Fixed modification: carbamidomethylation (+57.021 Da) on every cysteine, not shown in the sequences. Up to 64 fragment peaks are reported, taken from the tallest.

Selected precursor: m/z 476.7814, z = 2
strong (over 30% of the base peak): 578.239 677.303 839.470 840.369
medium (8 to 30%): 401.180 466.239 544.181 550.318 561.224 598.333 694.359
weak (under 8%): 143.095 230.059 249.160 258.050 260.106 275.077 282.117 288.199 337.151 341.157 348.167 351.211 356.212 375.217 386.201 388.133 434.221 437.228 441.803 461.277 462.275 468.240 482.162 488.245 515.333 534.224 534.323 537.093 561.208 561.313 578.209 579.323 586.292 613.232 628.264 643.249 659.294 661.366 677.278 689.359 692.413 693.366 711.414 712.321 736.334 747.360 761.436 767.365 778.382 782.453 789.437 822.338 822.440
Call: IGALHSLNK
Confidence in the match: 0.99
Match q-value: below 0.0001; Taxon: Schizosaccharomyces pombe; Measured neutral mass: 951.548 Da
Marked peaks:
  839.47 y8
  598.33 y5
  711.41 y6
  461.28 y4
  561.31 b6-H2O
  822.44 y8-NH3
  356.21 y6²⁺
  782.45 y7
  789.44 b8-NH3
  579.32 b6
  692.41 b7

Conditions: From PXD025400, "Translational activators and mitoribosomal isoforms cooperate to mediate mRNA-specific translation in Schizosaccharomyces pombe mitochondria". Sample organism: Schizosaccharomyces pombe 927. The study identifies translational activators (Cbp7, Cbp8) and partners controlling Cytb and Cox1 synthesis in fission yeast mitochondria. cMyc-tagged Cbp7, Mrh5 and Ppr4 were immunoprecipitated from mitochondrial extracts, with an untagged wild type as control, and co-purifying proteins were identified by LC-MS/MS. Recorded for this sample: material: mitochondria; extract: anti-cMyc immunoprecipitate. Cleavage enzyme: trypsin. The spectra were recorded on timsTOF Pro.